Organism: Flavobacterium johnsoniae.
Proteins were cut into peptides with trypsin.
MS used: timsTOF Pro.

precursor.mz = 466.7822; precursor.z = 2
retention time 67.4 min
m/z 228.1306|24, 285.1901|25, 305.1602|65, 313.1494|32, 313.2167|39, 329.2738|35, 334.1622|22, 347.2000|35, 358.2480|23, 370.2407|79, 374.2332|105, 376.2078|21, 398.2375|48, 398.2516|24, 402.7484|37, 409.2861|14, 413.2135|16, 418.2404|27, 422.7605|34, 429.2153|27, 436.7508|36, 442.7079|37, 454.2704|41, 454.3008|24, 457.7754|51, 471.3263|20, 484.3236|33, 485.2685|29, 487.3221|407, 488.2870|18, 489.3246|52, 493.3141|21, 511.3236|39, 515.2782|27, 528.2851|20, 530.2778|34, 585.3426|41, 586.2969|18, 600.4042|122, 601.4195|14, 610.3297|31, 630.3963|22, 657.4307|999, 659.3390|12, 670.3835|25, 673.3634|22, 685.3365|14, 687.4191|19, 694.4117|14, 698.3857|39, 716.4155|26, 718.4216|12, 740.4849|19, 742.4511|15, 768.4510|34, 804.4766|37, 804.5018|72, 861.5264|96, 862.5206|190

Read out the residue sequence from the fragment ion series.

The neutral mass calculated from the precursor m/z 466.7822 and charge 2+ is 931.550 Da.

y series, read from the C-terminus, starting from water plus a proton (19.018):
y ion 374.2332: +355.2154 = unidentified residues
y ion 487.3221: +113.0889 = L/I
y ion 600.4042: +113.0821 = L/I
y ion 657.4307: +57.0265 = G
y ion 804.5018: +147.0711 = F
y ion 861.5264: +57.0246 = G
Between the last y ion and the whole peptide (MH+): 71.03 = A

These singly charged ions give only part of the sequence: AGFGLL[355.2154 Da]. Each L may be isoleucine.

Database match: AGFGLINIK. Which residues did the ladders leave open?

355.2154 = NIK (calculated 355.222)
Total: 931.549 Da calculated, 931.550 Da from the precursor.

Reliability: 99%
Assigned peaks:
657.4307,y6
487.3221,y4
600.4042,y5
374.2332,y3
861.5264,y8
804.5018,y7
457.7754,p-H2O 2+
398.2375,internal GLIN
402.7484,y7 2+
768.4510,b8-H2O
454.3008,internal LINI
673.3634,b7